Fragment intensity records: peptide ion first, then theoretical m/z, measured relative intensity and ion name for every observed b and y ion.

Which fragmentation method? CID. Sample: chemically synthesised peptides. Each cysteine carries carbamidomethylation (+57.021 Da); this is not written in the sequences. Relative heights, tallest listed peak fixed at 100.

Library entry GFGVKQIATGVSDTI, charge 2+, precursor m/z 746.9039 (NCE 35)
<peaks>
233.150 3.0 y2
262.119 1.0 b3
361.187 4.0 b4
435.209 11.0 y4
489.282 2.0 b5
529.803 6.0 b11^2
534.277 2.0 y5
573.319 8.0 b12^2
591.298 13.0 y6
616.348 5.0 y12^2
617.341 6.0 b6
630.833 8.0 b13^2
644.859 7.0 y13^2
681.357 100.0 b14^2
692.346 32.0 y7
718.393 14.0 y14^2
730.425 28.0 b7
763.383 21.0 y8
801.462 36.0 b8
876.467 4.0 y9
902.509 24.0 b9
959.531 7.0 b10
1004.526 5.0 y10
1058.599 80.0 b11
1132.621 7.0 y11
1145.631 9.0 b12
1260.658 7.0 b13
</peaks>

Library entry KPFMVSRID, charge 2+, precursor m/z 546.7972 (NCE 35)
<peaks>
226.155 21.0 b2
245.635 2.0 y4^2
247.129 4.0 y2
345.686 1.0 b6^2
360.689 3.0 y6^2
373.223 5.0 b3
403.230 6.0 y3
423.736 25.0 b7^2
434.223 4.0 y7^2
480.278 22.0 b8^2
482.750 74.0 y8^2
490.262 30.0 y4
504.264 14.0 b4
589.330 40.0 y5
603.332 9.0 b5
690.364 4.0 b6
720.371 77.0 y6
846.465 4.0 b7
867.439 78.0 y7
959.549 2.0 b8
964.492 100.0 y8
</peaks>

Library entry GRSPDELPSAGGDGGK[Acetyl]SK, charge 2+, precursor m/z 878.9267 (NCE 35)
<peaks>
301.162 3.0 b3
398.215 3.0 b4
404.250 2.0 y3
461.272 4.0 y4
470.230 2.0 b9^2
513.242 53.0 b5
518.293 63.0 y5
633.320 4.0 y6
642.284 56.0 b6
690.342 13.0 y7
728.849 5.0 y15^2
747.363 27.0 y8
755.368 93.0 b7
762.358 4.0 b16^2
772.365 2.0 y16^2
805.874 6.0 b17^2
818.400 15.0 y9
850.416 1.0 y17^2
852.421 9.0 b8
905.432 8.0 y10
939.453 9.0 b9
1002.485 100.0 y11
1010.490 24.0 b10
1067.512 8.0 b11
1115.569 29.0 y12
1124.533 6.0 b12
1239.560 92.0 b13
1244.612 38.0 y13
1296.582 4.0 b14
1353.603 5.0 b15
1359.639 2.0 y14
1456.691 8.0 y15
1523.708 16.0 b16
1543.724 6.0 y16
1610.740 4.0 b17
</peaks>

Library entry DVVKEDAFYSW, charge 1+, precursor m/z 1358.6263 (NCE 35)
<peaks>
442.266 3.0 b4
571.309 30.0 b5
602.261 2.0 y4
673.298 5.0 y5
686.336 28.0 b6
757.373 17.0 b7
904.441 45.0 b8
917.368 5.0 y7
1045.463 37.0 y8
1067.504 100.0 b9
1144.531 21.0 y9
1154.536 88.0 b10
1243.599 20.0 y10
</peaks>

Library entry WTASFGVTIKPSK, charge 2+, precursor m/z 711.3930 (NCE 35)
<peaks>
234.145 6.2 y2
288.134 15.6 b2
331.198 59.4 y3
359.171 9.4 b3
386.750 6.2 y7^2
446.203 6.2 b4
459.293 50.0 y4
532.311 6.2 y10^2
546.298 18.8 b10^2
567.830 68.8 y11^2
572.377 15.6 y5
593.272 12.5 b5
618.353 34.4 y12^2
638.340 6.2 b12^2
650.293 9.4 b6
673.424 81.2 y6
749.362 15.6 b7
772.493 18.8 y7
829.514 100.0 y8
850.409 9.4 b8
963.493 46.9 b9
976.583 56.2 y9
1063.615 56.2 y10
1091.588 21.9 b10
1134.652 78.1 y11
1188.641 3.1 b11
1235.699 9.4 y12
1275.673 12.5 b12
</peaks>